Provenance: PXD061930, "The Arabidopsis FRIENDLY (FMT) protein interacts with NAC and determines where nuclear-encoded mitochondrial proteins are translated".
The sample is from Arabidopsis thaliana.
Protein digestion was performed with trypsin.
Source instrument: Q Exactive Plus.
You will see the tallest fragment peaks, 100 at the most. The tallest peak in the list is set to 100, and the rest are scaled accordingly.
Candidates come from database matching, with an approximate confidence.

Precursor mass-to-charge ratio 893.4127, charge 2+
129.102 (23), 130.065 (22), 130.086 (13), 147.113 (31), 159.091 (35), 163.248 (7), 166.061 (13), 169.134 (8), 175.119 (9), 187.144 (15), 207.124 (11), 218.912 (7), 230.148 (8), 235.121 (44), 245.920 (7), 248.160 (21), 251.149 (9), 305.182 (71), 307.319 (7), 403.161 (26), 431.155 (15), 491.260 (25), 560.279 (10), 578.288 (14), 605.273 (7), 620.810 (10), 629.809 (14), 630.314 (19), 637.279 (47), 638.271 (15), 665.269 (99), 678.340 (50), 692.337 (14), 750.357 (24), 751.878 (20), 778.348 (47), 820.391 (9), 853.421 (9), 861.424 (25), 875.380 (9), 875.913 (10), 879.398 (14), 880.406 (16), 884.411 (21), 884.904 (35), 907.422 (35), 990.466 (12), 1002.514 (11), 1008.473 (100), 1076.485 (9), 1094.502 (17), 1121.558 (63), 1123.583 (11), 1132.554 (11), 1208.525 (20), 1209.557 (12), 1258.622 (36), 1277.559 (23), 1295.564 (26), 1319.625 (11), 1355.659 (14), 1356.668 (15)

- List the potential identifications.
  (pyro)-QGDFPHLTSQNSWGTK - 99%

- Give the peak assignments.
  129.10 y1-H2O, 130.09 y1-NH3, 147.11 y1, 159.09 imm W, 207.12 int(PH-CO), 230.15 y2-H2O, 235.12 int(PH), 248.16 y2, 251.15 int(HL), 305.18 y3, 403.16 a4, 431.16 b4, 491.26 y4, 560.28 y5-H2O, 578.29 y5, 620.81 y11-H2O++, 629.81 y11++, 630.31 y11++ 13C, 665.27 b6, 678.34 y12++, 692.34 y6, 750.36 a7, 751.88 y13++, 778.35 b7, 820.39 y7, 879.40 b8, 884.41 prec-H2O++, 884.90 prec-NH3++, 907.42 y8, 990.47 y9-H2O, 1008.47 y9, 1076.49 b10-H2O, 1094.50 b10, 1121.56 y10, 1208.53 b11, 1258.62 y11, 1277.56 b12-H2O, 1295.56 b12, 1355.66 y12, 1356.67 y12 13C

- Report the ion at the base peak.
  That peak, m/z 1008.473, is y9: the last 9 residues (TSQNSWGTK), charge 1+.

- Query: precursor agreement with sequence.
  A theoretical m/z of 893.4132 puts the error at -0.5 ppm.

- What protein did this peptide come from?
  Protein ESSENTIAL FOR POTEXVIRUS ACCUMULATION 1 (EXA1, Q9FMM3), residues 1509 to 1524 (not unique: other genes encoding it, 4).